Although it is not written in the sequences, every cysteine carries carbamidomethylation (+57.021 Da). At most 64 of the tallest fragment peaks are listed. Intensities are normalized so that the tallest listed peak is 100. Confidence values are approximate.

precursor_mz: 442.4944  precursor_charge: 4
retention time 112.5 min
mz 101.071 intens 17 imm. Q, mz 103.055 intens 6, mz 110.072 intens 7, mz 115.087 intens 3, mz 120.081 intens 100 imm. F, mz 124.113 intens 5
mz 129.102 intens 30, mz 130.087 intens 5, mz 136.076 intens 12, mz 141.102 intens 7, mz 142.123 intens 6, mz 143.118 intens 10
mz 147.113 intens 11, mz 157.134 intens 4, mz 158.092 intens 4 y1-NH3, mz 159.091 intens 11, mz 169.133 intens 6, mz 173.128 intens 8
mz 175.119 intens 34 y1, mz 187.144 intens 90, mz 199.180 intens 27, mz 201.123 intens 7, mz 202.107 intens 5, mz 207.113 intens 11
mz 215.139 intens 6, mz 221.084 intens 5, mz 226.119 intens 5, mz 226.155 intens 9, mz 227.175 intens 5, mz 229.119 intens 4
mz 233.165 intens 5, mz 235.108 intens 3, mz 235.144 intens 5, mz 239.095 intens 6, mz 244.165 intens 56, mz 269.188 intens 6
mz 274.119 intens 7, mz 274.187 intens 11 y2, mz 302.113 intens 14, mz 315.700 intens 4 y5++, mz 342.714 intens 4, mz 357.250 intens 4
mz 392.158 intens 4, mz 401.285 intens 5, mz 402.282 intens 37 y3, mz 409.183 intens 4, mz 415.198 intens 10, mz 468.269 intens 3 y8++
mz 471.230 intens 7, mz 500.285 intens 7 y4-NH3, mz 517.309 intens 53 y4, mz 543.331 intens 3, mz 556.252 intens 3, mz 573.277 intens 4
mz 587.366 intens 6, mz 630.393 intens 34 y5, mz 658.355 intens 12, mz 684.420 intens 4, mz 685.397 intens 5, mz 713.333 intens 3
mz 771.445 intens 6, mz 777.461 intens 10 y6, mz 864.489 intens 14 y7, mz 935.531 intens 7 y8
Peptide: KSLNNQFASFIDKVR [0.99]
Calculated monoisotopic mass: 1765.9475 Da; Precursor error: +0.6 ppm; Explained intensity: 40%; Species: Homo sapiens; Measured neutral mass: 1765.948 Da

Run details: Species: Homo sapiens. Conditions of this sample: strain: HUVEC (primary human umbilical vein endothelial cells); material: endothelial cells; treatment: interleukin 1-beta; extract: cytoplasmic fraction; method: Q Exactive, data-dependent acquisition, label-free. MS/MS fragmentation: HCD.